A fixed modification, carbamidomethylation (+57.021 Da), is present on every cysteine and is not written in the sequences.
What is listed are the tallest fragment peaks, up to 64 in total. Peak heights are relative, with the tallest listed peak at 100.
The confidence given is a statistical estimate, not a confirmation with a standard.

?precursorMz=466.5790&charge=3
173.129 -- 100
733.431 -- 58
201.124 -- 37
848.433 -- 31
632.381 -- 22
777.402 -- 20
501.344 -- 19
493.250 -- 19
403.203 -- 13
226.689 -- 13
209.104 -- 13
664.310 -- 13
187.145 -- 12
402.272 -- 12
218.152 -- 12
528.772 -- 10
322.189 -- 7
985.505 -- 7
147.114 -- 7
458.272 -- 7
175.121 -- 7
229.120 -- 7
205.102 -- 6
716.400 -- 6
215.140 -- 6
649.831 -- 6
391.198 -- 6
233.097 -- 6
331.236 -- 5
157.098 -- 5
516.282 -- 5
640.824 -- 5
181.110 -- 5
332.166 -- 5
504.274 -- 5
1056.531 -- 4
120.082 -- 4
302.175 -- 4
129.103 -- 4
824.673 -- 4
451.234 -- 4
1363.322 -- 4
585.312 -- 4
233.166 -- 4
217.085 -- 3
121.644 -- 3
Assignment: VEIAHALCLSER
Estimated probability: 0.99
Competing matches: nothing close
Modifications: only the fixed ones; Chemical formula: C59H100N18O19S; Calculated mass: 1396.7133 Da; Precursor error: +1.3 ppm; Intensity explained: 35%; Bond coverage: 10 of 11; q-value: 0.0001; Protein: Homeobox protein Hox-B4 (HOXB4, P17483); Order taken from the database: S10-E11
Interpreted peaks: 175.121 [y_1+], 201.124 [a_2+], 229.120 [b_2+], 322.189 [int(IAH)], 391.198 [y_3+], 451.234 [int(EIAH)], 493.250 [y_8++], 504.274 [y_4+], 528.772 [y_9++], 585.312 [y_10++], 640.824 [y_11-H2O++], 649.831 [y_11++], 664.310 [y_5+], 716.400 [b_7-H2O+], 777.402 [y_6+], 848.433 [y_7+], 985.505 [y_8+], 1056.531 [y_9+]
Likely interfering peptide: SLTMVALAK/2 at m/z 467.28, with 147.114 [y_1+], 218.152 [y_2+], 302.175 [b_3+], 331.236 [y_3+], 402.272 [y_4+], 501.344 [y_5+], 632.381 [y_6+], 733.431 [y_7+]

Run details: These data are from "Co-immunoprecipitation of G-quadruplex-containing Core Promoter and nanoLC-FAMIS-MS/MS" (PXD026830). Organism(s): Homo sapiens. Sample conditions: strain: HEK293T; material: nuclear extract; extract: pull-down with biotinylated G4-containing core promoter DNA; treatment: vehicle (DMSO). The enzyme used for digestion was trypsin. Measured on Orbitrap Exploris 480 (HCD).